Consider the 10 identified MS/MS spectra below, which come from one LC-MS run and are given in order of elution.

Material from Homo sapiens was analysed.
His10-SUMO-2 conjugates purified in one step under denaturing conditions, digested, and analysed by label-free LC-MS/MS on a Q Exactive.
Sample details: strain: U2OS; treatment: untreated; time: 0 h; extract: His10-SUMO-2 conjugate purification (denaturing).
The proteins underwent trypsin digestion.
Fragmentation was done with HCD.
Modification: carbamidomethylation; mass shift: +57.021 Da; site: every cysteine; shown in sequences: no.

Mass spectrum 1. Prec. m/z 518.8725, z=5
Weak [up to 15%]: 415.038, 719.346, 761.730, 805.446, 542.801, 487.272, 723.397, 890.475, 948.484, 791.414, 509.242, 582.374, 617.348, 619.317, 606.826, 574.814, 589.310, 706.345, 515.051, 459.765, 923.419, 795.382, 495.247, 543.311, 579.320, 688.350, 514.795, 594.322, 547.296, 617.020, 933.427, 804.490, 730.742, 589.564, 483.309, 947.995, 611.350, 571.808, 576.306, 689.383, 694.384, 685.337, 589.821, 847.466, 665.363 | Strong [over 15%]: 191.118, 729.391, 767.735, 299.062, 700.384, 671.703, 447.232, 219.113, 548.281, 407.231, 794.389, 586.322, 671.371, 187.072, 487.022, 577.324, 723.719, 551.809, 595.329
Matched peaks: 407.231 is y3 +PYK, 665.363 is y11++, 579.320 is y14+++ +LRH, 617.020 is y15+++ +L, 671.371 is y16+++ +Y, 700.384 is y17+++ +S, 729.391 is y18+++ +S, 767.735 is y19+++ +D, 791.414 is y20+++ +A, 219.113 is b2 +AF, 191.118 is a2, 671.703 is y16+++ M+1
Peptide: AFADSSYLLRHQRTHSGQKPYK (highly likely, 90%)
Formula: C115H176N36O33
Share of listed intensity explained: 38%
Taxon: Homo sapiens

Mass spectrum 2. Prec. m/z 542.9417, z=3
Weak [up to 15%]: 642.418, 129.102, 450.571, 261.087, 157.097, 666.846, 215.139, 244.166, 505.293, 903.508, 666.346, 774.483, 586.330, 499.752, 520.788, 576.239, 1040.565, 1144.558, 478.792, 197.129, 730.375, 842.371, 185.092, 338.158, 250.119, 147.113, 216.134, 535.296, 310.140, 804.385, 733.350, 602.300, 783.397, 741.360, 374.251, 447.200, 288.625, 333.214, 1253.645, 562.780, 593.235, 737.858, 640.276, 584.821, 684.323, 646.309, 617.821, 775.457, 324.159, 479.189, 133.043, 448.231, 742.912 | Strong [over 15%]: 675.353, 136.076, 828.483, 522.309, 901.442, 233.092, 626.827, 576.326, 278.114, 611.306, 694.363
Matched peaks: 147.113 is y1 +K, 374.251 is y3 +AR, 505.293 is y4 +M, 576.326 is y5 +A, 903.508 is y8 +EVV, 1040.565 is y9 +H, 520.788 is y9++, 626.827 is y11++ +PD, 675.353 is y12++ +P, 450.571 is y12+++, 278.114 is b2 +YN, 129.102 is y1-H2O, 617.821 is y11-H2O++, 666.346 is y12-H2O++, 666.846 is y12-NH3++, 261.087 is b2-NH3, 250.119 is a2, 310.140 is internal PPD, 447.200 is internal PPDH, 479.189 is internal PDHE, 576.239 is internal PPDHE, 136.076 is imm(Y)
Peptide: YNPPDHEVVAMARK (almost certain, 99%)
Formula: C71H111N21O21S
Share of listed intensity explained: 50%

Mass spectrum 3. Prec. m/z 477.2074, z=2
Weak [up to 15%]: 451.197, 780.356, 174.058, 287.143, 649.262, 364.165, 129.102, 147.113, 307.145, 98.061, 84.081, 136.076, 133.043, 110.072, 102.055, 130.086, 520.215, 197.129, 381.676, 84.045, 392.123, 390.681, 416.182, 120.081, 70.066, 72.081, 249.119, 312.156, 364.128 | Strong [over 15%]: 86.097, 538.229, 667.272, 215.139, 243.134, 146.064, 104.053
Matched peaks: 147.113 is y1 +K, 307.145 is y2 +C, 364.165 is y3 +G, 451.197 is y4 +S, 538.229 is y5 +S, 667.272 is y6 +E, 780.356 is y7 +L, 390.681 is y7++, 174.058 is b1 +(+42.01)-M, 287.143 is b2 +L, 416.182 is b3 +E, 129.102 is y1-H2O, 130.086 is y1-NH3, 520.215 is y5-H2O, 649.262 is y6-H2O, 381.676 is y7-H2O++, 146.064 is a1, 215.139 is internal LE-CO, 243.134 is internal LE, 392.123 is internal SSGC, 84.045 is imm(E-H2O), 84.081 is imm(K-NH3), 86.097 is imm(L/I), 102.055 is imm(E), 104.053 is imm(M), 133.043 is imm(C(cam))
Peptide: (+42.01)-MLESSGCK (almost certain, 99%)
Formula: C37H64N10O15S2
Share of listed intensity explained: 93%
Taxon: Homo sapiens

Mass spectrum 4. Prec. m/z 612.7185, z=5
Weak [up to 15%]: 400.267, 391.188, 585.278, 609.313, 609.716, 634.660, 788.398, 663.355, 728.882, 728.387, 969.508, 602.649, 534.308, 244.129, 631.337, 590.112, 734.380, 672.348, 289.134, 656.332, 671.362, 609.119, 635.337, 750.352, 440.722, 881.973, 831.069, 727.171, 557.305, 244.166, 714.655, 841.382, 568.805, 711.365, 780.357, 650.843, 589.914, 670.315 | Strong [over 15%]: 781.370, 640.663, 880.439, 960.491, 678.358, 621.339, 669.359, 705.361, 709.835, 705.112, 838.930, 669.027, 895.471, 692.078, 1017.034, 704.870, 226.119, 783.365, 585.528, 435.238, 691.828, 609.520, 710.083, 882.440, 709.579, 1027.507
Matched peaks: 435.238 is y3 +CKK, 534.308 is y4 +V, 621.339 is y5 +S, 781.370 is y6 +C, 391.188 is y6++, 880.439 is y7 +V, 440.722 is y7++, 1027.507 is y8 +F, 656.332 is y11++ +GNI, 734.380 is y13++ +GV, 244.129 is b2 +DK, 728.387 is b12++, 602.649 is b16+++, 960.491 is b17++ +N, 640.663 is b17+++, 1017.034 is b18++ +I, 678.358 is b18+++, 226.119 is b2-H2O, 788.398 is b13-NH3++, 609.119 is precursor-H2O^5, 609.313 is precursor-NH3^5, 289.134 is internal CK, 609.520 is precursor-NH3^5 M+1, 609.716 is precursor-NH3^5 M+2, 728.882 is b12++ M+1
Peptide: DKTDLSEHRFLLHGVGNIFVCSVCKK (highly likely, 90%)
Formula: C134H215N39O39S2
Share of listed intensity explained: 51%
Taxon: Homo sapiens

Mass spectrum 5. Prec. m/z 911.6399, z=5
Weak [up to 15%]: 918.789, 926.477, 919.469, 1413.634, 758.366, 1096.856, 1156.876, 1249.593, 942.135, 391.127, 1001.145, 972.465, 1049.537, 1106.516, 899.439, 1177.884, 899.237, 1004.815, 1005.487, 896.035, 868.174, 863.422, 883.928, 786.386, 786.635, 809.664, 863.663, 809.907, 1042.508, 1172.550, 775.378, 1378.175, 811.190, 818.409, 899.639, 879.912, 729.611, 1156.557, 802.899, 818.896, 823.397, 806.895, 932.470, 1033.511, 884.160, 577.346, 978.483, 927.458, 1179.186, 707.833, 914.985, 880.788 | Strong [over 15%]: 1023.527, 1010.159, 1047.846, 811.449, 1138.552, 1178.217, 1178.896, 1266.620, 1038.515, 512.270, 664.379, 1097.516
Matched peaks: 577.346 is y5, 664.379 is y6 +S, 811.449 is y7 +F, 926.477 is y8 +D, 1023.527 is y9 +P, 512.270 is y9++, 1138.552 is y10 +D, 1266.620 is y11 +Q, 1413.634 is y12 +M(+15.99), 1106.516 is b8, 918.789 is b24+++, 1010.159 is b26+++ +CN, 1047.846 is b27+++ +I, 1096.856 is b28+++ +M(+15.99), 1177.884 is b30+++ +QD, 1249.593 is y11-NH3, 391.127 is internal M(+15.99)QD, 1178.217 is b30+++ M+1
Peptide: WWEPVRHDGELLRGAARHGVSQTDCNIM(+15.99)QDPDFSFLAAR (highly likely, 90%)
Formula: C198H297N61O60S2
Share of listed intensity explained: 55%
Taxon: Homo sapiens

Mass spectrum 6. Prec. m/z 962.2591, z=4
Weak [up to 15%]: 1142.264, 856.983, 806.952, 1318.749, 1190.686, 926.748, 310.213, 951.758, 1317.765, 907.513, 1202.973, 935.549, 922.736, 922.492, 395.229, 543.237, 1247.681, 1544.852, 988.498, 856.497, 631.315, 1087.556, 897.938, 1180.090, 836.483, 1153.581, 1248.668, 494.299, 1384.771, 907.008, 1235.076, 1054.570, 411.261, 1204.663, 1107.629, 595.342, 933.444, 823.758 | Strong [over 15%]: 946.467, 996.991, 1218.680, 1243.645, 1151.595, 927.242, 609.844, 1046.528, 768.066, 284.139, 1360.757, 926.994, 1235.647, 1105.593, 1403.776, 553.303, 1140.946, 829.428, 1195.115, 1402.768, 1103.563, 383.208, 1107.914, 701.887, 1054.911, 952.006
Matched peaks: 897.938 is y15++, 946.467 is y16++ +P, 631.315 is y16+++, 996.991 is y17++ +T, 1046.528 is y18++ +V, 1151.595 is y20++ +PL, 768.066 is y20+++, 1195.115 is y21++ +S, 1243.645 is y22++ +P, 829.428 is y22+++, 1054.570 is y28+++, 1107.914 is y29+++ +C, 1140.946 is y30+++ +V, 1202.973 is y31+++ +W, 926.748 is y32++++ +P, 1247.681 is b10, 1360.757 is b11 +L, 1544.852 is b13 +PS, 284.139 is internal PW, 310.213 is internal PLV, 383.208 is internal PWV, 395.229 is internal LPSP, 411.261 is internal PLVT, 494.299 is internal PSPLV, 543.237 is internal PWVC, 595.342 is internal PSPLVT, 926.994 is y32++++ M+1, 927.242 is y32++++ M+2, 1054.911 is y28+++ M+1
Peptide: (+43.01)-VPWVCPRPLVLPSPLVTPGSNSQERYIQAEREK (highly likely, 90%)
Formula: C171H273N49O50S
Share of listed intensity explained: 59%
Taxon: Homo sapiens

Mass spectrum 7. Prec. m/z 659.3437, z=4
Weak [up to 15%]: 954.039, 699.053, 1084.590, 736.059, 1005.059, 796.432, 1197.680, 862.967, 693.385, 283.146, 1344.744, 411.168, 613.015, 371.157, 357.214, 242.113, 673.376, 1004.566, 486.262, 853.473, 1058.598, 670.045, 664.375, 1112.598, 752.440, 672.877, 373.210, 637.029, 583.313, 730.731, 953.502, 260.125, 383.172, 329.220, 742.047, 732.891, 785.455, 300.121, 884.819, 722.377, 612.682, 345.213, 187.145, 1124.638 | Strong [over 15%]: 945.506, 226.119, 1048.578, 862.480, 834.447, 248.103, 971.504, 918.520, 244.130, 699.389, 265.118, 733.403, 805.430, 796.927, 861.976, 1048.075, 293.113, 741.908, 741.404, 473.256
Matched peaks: 733.403 is y6, 834.447 is y7 +T, 971.504 is y8 +H, 486.262 is y8++, 1084.590 is y9 +I, 1197.680 is y10 +I, 1344.744 is y11 +F, 672.877 is y11++, 741.404 is y12++ +H, 805.430 is y13++ +Q, 861.976 is y14++ +I, 918.520 is y15++ +L, 612.682 is y15+++, 954.039 is y16++ +A, 1004.566 is y17++ +T, 670.045 is y17+++, 1048.075 is y18++ +S, 699.053 is y18+++, 1112.598 is y19++ +E, 796.432 is y20+++ +Y, 248.103 is b2 +(+43.01)-GF, 411.168 is b3 +Y, 953.502 is y8-H2O, 732.891 is y12-NH3++, 796.927 is y13-NH3++, 853.473 is y14-NH3++, 383.172 is a3, 242.113 is internal STA-H2O, 260.125 is internal STA, 265.118 is internal YE-CO, 293.113 is internal YE, 373.210 is internal STAL, 673.376 is y11++ M+1, 699.389 is y18+++ M+1, 741.908 is y12++ M+1, 862.480 is y14++ M+1, 1005.059 is y17++ M+1, 1048.578 is y18++ M+1
Peptide: (+43.01)-GFYESTALIQHFIIHTGERPFK (almost certain, 99%)
Formula: C123H180N32O33
Share of listed intensity explained: 63%
Taxon: Homo sapiens

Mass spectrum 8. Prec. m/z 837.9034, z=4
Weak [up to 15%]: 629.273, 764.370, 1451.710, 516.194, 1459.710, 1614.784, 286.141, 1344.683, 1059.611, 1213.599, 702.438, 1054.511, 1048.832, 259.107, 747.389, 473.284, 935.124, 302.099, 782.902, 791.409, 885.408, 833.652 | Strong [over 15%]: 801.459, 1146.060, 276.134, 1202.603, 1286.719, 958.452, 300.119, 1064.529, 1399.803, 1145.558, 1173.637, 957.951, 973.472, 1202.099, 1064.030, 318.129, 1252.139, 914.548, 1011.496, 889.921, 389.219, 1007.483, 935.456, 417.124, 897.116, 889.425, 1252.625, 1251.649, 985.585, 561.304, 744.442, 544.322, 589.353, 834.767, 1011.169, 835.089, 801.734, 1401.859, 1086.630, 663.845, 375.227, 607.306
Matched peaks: 561.304 is y4, 1451.710 is y11, 1614.784 is y12 +Y, 889.425 is y13++ +Y, 957.951 is y14++ +H, 1007.483 is y15++ +V, 1064.030 is y16++ +L, 1145.558 is y17++ +Y, 1202.099 is y18++ +L, 801.734 is y18+++, 1251.649 is y19++ +V, 834.767 is y19+++, 1344.683 is y21++ +GE, 935.124 is y22+++ +D, 1459.710 is y23++ +D, 973.472 is y23+++, 1011.169 is y24+++ +I, 318.129 is b3 +STE, 300.119 is b3-H2O, 833.652 is precursor-NH3++++, 286.141 is internal GEV, 302.099 is internal DGE, 417.124 is internal DDGE, 889.921 is y13++ M+1, 935.456 is y22+++ M+1, 958.452 is y14++ M+1, 1011.496 is y24+++ M+1, 1064.529 is y16++ M+1, 1146.060 is y17++ M+1, 1202.603 is y18++ M+1
Peptide: STEIDDGEVLYLVHYYGWNVRYDEWVK (almost certain, 99%)
Formula: C156H218N36O47
Share of listed intensity explained: 55%
Taxon: Homo sapiens
Probable co-eluting peptide: FQILNDEIITILDK/2 at m/z 837.97, with 276.134 is b2, 375.227 is y3, 389.219 is b3, 589.353 is y5, 702.438 is y6, 1173.637 is y10, 1286.719 is y11, 1399.803 is y12

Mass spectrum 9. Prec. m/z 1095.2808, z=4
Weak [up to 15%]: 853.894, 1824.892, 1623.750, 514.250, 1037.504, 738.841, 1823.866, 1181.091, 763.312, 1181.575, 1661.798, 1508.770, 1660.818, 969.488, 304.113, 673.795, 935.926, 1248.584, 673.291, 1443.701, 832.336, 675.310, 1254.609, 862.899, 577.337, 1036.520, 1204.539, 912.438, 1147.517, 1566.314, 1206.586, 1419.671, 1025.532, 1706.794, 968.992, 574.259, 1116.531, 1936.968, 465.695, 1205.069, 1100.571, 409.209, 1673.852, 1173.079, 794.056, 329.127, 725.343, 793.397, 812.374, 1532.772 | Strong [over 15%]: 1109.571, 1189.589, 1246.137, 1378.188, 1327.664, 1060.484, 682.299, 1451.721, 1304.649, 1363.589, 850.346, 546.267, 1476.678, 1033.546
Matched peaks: 409.209 is y3 +FDK, 546.267 is y4 +H, 675.310 is y5 +E, 1304.649 is y10, 1419.671 is y11 +D, 1532.772 is y12 +I, 1660.818 is y13 +Q, 1823.866 is y14 +Y, 912.438 is y14++, 1936.968 is y15 +L, 968.992 is y15++, 1025.532 is y16++ +L, 1109.571 is y18++ +PA, 1189.589 is y19++ +C, 793.397 is y19+++, 1246.137 is y20++ +L, 1327.664 is y21++ +Y, 1378.188 is y22++ +T, 1451.721 is y23++ +F, 763.312 is b7, 850.346 is b8 +S, 1060.484 is b10 +PI, 1147.517 is b11 +S, 574.259 is b11++, 1248.584 is b12 +T, 1363.589 is b13 +D, 682.299 is b13++, 1476.678 is b14 +L, 738.841 is b14++, 1623.750 is b15 +F, 812.374 is b15++, 862.899 is b16++ +T, 1100.571 is y18-H2O++, 1181.091 is y19-NH3++, 832.336 is b8-H2O, 465.695 is b9-NH3++, 673.291 is b13-H2O++, 673.795 is b13-NH3++, 1706.794 is b16-H2O, 853.894 is b16-H2O++, 935.926 is b17-NH3++, 304.113 is internal STD, 329.127 is internal CPA, 514.250 is internal PISTD, 969.488 is y15++ M+1
Peptide: YYGHGANSPISTDLFTYLCPALLYQIDSRLCIEHFDK (almost certain, 99%)
Formula: C199H293N49O59S2
Share of listed intensity explained: 83%
Taxon: Homo sapiens

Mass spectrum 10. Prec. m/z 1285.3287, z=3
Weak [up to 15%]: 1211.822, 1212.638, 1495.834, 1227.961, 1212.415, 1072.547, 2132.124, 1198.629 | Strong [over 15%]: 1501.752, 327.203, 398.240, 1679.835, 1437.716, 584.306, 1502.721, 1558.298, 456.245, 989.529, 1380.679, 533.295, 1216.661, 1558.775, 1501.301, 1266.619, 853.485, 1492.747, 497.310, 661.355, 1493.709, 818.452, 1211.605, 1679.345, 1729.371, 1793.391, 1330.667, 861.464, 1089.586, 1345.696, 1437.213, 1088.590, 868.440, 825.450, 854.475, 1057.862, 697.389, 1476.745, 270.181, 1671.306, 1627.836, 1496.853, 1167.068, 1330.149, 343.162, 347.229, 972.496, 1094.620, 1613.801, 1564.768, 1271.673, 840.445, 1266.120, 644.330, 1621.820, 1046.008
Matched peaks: 347.229 is y3 +LSK, 533.295 is y5 +GE, 661.355 is y6 +Q, 861.464 is y8 +SI, 989.529 is y9 +Q, 1088.590 is y10 +V, 1216.661 is y12 +GA, 1345.696 is y13 +E, 1476.745 is y14 +M, 1266.120 is y23++, 1330.149 is y24++ +Q, 1380.679 is y25++ +T, 1437.213 is y26++ +L, 1621.820 is y29++ +QIQ, 1679.345 is y30++ +D, 270.181 is b2 +(+43.01)-II, 327.203 is b3 +G, 398.240 is b4 +A, 497.310 is b5 +V, 853.485 is b8 +DQI, 1094.620 is b10 +QL, 1089.586 is b19++, 644.330 is y6-NH3, 972.496 is y9-NH3, 1198.629 is y12-H2O, 1492.747 is y27-NH3++, 343.162 is internal VDQ, 456.245 is internal VDQI, 1266.619 is y23++ M+1, 1437.716 is y26++ M+1, 1679.835 is y30++ M+1
Peptide: (+43.01)-IIGAVDQIQLTQAQLEERQAEMEGAVQSIQGELSK (almost certain, 99%)
Formula: C162H273N47O59S
Share of listed intensity explained: 55%
Taxon: Homo sapiens